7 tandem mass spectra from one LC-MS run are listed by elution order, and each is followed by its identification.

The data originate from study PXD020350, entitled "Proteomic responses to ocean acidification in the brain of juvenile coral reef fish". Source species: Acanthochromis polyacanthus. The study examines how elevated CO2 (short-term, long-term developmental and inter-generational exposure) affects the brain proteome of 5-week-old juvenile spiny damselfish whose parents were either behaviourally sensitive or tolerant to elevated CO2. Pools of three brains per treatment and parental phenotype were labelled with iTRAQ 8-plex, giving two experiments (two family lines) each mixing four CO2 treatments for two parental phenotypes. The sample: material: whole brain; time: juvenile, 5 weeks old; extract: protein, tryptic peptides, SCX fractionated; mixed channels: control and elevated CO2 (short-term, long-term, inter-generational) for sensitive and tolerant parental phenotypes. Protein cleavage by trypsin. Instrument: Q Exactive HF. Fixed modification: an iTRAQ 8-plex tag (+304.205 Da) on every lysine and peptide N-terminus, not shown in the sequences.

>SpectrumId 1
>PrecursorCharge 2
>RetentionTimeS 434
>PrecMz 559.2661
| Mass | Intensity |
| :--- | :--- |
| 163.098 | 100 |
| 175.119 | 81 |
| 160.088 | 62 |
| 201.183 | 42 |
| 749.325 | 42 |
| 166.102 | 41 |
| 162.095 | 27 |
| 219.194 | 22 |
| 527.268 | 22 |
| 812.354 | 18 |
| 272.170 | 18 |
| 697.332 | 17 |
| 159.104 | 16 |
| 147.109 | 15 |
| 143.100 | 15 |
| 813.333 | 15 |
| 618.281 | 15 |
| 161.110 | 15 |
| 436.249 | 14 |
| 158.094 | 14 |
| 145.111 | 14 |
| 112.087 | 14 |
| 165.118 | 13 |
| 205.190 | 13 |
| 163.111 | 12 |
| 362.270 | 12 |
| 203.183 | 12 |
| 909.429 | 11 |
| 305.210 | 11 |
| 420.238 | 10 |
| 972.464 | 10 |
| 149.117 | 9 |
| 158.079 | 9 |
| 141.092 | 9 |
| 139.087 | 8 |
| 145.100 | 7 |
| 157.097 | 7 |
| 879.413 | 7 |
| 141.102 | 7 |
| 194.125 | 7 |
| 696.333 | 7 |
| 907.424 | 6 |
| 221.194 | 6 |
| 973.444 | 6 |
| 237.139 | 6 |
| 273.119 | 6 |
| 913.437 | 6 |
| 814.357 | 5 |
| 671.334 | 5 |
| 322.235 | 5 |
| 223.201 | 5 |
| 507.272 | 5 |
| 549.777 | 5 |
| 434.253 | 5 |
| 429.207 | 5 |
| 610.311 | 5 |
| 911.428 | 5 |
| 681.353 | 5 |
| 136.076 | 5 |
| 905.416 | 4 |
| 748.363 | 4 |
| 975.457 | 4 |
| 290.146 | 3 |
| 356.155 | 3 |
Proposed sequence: MSSAM[Oxidation]DR
Confidence in the match: 0.90
Formula: C36[13C]7H76N13[15N]O16S2; Error: -3.0 ppm; Cleavages seen: 5 of 6; Precursor neutral mass: 1116.518 Da
Annotation:
* 175.119 = y(1)
* 527.268 = precursor-64^2
* 618.281 = y(6)-64
* 436.249 = b(1)
* 158.094 = y(1)-17
* 112.087 = immonium R-17
* 305.210 = cleaved tag
* 879.413 = b(6)-64
* 273.119 = y(2)-17
* 610.311 = b(3)
* 681.353 = b(4)
* 290.146 = y(2)

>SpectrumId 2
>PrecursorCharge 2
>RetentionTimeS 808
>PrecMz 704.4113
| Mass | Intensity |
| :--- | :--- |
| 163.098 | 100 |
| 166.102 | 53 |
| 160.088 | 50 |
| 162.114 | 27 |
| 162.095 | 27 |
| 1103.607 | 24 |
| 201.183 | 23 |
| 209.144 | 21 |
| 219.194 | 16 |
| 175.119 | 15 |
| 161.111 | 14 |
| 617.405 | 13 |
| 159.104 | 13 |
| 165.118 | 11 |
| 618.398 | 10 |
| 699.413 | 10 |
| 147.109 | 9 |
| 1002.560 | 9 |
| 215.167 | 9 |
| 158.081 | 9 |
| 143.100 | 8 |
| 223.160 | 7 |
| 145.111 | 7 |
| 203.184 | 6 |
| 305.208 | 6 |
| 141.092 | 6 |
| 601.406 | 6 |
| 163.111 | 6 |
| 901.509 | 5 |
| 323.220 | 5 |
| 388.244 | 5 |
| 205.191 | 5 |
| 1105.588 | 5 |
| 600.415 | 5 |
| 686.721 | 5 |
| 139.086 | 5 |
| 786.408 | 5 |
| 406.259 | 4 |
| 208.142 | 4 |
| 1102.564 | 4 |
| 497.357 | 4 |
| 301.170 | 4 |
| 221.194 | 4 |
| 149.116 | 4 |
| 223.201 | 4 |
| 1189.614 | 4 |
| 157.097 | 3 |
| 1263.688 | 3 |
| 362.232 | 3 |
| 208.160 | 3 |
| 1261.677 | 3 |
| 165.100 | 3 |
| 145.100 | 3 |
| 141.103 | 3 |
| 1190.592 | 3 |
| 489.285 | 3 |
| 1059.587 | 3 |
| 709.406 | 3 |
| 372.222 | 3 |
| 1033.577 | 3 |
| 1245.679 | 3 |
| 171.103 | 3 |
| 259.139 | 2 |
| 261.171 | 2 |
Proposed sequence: TTTTPGAVVTR
Confidence in the match: 0.90
Formula: C53[13C]7H106N17[15N]O20; Error: +3.2 ppm; Cleavages seen: 5 of 10; Precursor neutral mass: 1406.808 Da
Annotation:
* 175.119 = y(1)
* 699.413 = y(7)
* 1002.560 = y(10)
* 901.509 = y(9)
* 406.259 = b(1)
* 709.406 = b(4)
* 1033.577 = b(8)
* 259.139 = y(2)-17

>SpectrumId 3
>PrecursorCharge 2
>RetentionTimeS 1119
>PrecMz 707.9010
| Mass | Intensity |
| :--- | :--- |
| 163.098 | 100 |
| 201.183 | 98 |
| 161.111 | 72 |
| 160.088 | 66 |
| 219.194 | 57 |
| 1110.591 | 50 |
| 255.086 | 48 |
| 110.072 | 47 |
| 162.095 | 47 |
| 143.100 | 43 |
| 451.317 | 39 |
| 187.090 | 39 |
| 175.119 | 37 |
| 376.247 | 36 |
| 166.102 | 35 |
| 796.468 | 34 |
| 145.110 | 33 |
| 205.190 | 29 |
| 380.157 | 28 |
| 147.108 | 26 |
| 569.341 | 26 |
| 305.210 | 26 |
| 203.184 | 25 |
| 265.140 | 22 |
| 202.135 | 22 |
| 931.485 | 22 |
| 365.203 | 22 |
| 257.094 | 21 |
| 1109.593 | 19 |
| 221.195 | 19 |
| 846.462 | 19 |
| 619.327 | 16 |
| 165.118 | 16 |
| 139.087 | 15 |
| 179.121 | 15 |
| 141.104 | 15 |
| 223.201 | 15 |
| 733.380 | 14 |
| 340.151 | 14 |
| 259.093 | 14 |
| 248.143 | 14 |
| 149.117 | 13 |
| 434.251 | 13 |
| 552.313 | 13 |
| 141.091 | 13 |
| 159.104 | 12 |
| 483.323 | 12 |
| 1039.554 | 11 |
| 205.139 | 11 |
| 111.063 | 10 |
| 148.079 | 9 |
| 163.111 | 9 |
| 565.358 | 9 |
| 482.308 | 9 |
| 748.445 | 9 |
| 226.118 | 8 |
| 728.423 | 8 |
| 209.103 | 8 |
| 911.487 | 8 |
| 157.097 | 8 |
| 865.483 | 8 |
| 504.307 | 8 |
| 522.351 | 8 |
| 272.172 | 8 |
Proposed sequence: AQDGGIPPLSR
Confidence in the match: 0.90
Formula: C54[13C]7H103N18[15N]O19; Error: -0.6 ppm; Cleavages seen: 6 of 10; Precursor neutral mass: 1413.787 Da
Annotation:
* 175.119 = y(1)
* 376.247 = b(1)
* 796.468 = y(8)
* 569.341 = y(5)
* 305.210 = cleaved tag
* 846.462 = b(6)
* 733.380 = b(5)
* 552.313 = y(5)-17
* 1039.554 = y(10)
* 911.487 = y(9)
* 504.307 = b(2)

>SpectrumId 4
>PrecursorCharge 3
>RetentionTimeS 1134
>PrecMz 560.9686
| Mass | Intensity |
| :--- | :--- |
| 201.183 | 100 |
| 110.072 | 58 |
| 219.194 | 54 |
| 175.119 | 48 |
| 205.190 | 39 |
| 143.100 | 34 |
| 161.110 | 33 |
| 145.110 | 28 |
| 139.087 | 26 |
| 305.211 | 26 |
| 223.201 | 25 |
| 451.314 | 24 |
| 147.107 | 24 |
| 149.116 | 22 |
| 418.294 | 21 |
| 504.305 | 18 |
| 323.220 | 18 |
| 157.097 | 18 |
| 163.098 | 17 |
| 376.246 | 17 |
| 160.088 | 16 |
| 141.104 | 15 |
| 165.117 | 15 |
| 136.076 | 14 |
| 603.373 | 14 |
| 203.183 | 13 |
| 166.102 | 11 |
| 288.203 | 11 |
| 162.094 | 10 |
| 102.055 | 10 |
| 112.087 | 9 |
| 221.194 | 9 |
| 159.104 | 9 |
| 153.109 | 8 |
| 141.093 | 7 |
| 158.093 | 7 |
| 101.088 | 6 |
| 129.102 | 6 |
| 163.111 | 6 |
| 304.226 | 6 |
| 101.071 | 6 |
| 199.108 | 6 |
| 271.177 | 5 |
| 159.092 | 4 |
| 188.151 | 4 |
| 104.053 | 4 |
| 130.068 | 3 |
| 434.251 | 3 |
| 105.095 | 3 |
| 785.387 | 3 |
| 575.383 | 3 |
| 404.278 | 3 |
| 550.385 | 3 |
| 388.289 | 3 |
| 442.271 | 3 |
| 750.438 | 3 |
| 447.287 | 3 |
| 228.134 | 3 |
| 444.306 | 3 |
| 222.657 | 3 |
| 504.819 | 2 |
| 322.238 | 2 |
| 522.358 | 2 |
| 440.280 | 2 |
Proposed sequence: AAGVFENEDRLR
Confidence in the match: 0.90
Formula: C65[13C]7H117N22[15N]O23; Error: -3.5 ppm; Cleavages seen: 8 of 11; Precursor neutral mass: 1679.884 Da
Annotation:
* 175.119 = y(1)
* 305.211 = cleaved tag
* 504.305 = b(3)
* 376.246 = b(1)
* 603.373 = b(4)
* 288.203 = y(2)
* 102.055 = immonium E
* 112.087 = immonium R-17
* 158.093 = y(1)-17
* 271.177 = y(2)-17
* 785.387 = y(6)-17
* 575.383 = a(4)
* 750.438 = b(5)
* 447.287 = b(2)
* 444.306 = y(3)
* 222.657 = y(3)^2

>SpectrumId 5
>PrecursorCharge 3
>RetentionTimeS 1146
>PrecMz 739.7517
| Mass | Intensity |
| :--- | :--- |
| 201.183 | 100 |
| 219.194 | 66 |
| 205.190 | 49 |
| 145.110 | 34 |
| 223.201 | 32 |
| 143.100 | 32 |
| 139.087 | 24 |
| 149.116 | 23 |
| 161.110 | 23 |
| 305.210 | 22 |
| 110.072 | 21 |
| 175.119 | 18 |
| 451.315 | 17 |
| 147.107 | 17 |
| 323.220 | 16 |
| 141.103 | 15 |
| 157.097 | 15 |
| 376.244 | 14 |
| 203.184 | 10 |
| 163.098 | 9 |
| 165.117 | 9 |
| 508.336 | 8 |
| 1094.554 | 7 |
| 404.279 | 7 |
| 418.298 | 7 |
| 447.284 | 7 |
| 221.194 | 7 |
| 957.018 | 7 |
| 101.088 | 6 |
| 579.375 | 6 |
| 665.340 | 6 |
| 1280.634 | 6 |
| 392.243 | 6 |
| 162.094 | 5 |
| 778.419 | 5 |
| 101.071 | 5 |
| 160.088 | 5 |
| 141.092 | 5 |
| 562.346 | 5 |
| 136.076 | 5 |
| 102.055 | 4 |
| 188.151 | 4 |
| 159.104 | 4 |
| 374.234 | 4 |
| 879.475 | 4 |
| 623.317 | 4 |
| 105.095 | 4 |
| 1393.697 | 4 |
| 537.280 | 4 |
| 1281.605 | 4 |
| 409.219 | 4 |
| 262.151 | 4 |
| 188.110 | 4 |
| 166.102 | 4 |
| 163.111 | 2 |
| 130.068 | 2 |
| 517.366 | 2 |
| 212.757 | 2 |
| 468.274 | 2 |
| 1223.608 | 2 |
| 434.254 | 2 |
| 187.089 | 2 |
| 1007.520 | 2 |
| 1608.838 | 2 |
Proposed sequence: SKLGESQTLQQFSR
Confidence in the match: 0.90
Formula: C82[13C]14H161N27[15N]2O30; Error: -1.9 ppm; Cleavages seen: 13 of 13; Precursor neutral mass: 2216.233 Da
Annotation:
* 305.210 = cleaved tag
* 175.119 = y(1)
* 1094.554 = y(9)
* 665.340 = y(5)
* 1280.634 = y(11)
* 392.243 = b(1)
* 778.419 = y(6)
* 101.071 = immonium Q
* 562.346 = b(5)^2
* 102.055 = immonium E
* 879.475 = y(7)
* 1393.697 = y(12)
* 537.280 = y(4)
* 409.219 = y(3)
* 262.151 = y(2)
* 1223.608 = y(10)
* 1007.520 = y(8)

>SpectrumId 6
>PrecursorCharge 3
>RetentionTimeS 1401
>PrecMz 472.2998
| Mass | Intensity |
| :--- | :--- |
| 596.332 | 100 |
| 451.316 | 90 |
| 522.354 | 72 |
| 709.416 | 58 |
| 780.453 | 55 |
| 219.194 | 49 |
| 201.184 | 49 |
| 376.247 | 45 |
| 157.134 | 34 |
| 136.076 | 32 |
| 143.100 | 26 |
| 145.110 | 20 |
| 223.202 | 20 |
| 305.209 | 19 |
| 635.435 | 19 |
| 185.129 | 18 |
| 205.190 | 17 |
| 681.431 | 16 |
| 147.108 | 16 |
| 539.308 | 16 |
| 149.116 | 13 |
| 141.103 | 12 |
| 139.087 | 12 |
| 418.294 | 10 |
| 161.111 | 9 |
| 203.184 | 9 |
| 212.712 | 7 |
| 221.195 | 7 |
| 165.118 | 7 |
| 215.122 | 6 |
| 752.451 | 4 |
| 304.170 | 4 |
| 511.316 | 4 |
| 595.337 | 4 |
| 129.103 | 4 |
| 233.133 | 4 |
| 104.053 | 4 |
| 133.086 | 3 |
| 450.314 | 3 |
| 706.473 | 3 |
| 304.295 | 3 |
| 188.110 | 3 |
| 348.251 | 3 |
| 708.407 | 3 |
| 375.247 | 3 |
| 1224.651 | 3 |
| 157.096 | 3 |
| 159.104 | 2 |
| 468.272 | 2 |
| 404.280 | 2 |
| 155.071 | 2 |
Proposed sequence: AYGLALAK
Confidence in the match: 0.99
Formula: C52[13C]14H111N15[15N]2O16; Error: -2.1 ppm; Cleavages seen: 7 of 7; Precursor neutral mass: 1413.878 Da
Annotation:
* 596.332 = b(3)
* 451.316 = y(1)
* 522.354 = y(2)
* 709.416 = b(4)
* 780.453 = b(5)
* 376.247 = b(1)
* 157.134 = internal LA-28
* 136.076 = immonium Y
* 305.209 = cleaved tag
* 635.435 = y(3)
* 185.129 = internal LA
* 539.308 = b(2)
* 511.316 = a(2)
* 706.473 = y(4)
* 348.251 = a(1)

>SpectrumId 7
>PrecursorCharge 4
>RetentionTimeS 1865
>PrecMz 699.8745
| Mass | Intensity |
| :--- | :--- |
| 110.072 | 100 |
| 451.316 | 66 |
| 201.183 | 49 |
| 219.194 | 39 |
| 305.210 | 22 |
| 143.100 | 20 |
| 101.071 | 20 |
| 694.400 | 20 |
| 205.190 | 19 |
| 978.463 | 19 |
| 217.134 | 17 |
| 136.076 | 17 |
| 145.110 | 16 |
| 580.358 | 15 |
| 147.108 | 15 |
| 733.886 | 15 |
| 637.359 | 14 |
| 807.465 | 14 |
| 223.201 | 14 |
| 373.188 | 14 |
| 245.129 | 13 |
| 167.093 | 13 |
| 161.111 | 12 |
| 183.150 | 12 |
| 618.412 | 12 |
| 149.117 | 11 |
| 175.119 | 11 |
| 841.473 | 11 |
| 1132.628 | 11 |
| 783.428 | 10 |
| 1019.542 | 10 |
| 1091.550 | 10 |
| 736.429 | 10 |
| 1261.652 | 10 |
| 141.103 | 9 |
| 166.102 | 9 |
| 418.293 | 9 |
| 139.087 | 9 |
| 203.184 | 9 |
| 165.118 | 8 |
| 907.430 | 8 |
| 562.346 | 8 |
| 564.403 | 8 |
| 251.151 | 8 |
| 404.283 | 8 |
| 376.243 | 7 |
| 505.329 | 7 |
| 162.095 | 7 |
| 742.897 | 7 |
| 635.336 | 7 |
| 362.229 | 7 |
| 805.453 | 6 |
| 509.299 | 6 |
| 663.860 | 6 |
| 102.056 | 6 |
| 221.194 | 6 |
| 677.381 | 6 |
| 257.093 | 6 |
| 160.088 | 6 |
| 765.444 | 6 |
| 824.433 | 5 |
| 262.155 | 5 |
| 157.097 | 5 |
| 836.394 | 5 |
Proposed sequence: GFQVAPDLHGASVPFQFNEK
Confidence in the match: 0.99
Formula: C115[13C]14H194N32[15N]2O35; Error: -6.0 ppm; Cleavages seen: 14 of 19; Precursor neutral mass: 2795.469 Da
Annotation:
* 110.072 = immonium H
* 451.316 = y(1)
* 305.210 = cleaved tag
* 101.071 = immonium Q
* 694.400 = y(3)
* 580.358 = y(2)
* 733.886 = b(12)-18^2
* 637.359 = b(3)
* 807.465 = b(5)
* 373.188 = internal PFQ
* 841.473 = y(4)
* 1132.628 = b(8)
* 783.428 = b(13)-18^2
* 1019.542 = b(7)
* 736.429 = b(4)
* 562.346 = y(2)-18
* 742.897 = b(12)^2
* 635.336 = b(9)^2
* 362.229 = b(1)
* 509.299 = b(2)
* 663.860 = b(10)^2
* 102.056 = immonium E
* 677.381 = y(3)-17
* 824.433 = y(4)-17